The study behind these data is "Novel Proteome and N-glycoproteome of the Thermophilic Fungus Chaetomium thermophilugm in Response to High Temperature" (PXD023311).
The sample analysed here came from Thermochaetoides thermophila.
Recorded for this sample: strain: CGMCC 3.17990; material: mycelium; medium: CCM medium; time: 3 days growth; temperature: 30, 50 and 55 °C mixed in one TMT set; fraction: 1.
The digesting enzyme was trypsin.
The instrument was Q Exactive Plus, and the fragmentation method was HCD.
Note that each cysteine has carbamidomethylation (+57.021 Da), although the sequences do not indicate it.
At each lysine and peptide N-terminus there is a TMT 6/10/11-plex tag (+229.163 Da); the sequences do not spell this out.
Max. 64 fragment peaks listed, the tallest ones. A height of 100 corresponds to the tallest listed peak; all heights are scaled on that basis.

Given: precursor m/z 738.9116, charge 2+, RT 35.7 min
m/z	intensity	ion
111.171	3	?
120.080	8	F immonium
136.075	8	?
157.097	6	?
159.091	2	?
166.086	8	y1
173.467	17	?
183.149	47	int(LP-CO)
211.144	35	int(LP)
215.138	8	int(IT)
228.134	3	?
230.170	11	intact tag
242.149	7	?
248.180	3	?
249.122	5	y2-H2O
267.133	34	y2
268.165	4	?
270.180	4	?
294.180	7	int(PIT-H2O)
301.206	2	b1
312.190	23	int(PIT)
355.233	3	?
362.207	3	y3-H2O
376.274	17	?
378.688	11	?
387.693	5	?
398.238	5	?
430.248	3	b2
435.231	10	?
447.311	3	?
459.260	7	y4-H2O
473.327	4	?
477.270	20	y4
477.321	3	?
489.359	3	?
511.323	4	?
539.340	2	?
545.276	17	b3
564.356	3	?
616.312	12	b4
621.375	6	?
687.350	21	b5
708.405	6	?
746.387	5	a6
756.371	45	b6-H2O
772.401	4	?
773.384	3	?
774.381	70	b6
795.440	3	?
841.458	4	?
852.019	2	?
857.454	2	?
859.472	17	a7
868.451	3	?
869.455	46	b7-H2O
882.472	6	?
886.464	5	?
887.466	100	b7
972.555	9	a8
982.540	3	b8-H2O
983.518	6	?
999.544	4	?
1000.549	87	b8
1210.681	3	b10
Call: AEDAASLLPITF
P(correct): 0.99
Lower-ranked matches: none found
Modified residues: only the fixed ones | Molecular formula: C65[13C]4H110N13[15N]O21 | Theoretical neutral mass: 1475.8075 Da | Error: +0.8 ppm | Matched intensity: 78% | Bond coverage: 10 of 11 | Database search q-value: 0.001 | Protein: Coatomer subunit delta (CTHT_0026330, G0S6I4) | Neutral mass: 1475.809 Da | Specificity: one end was not made by the enzyme | Order not fixed by the main ion series: P9-I10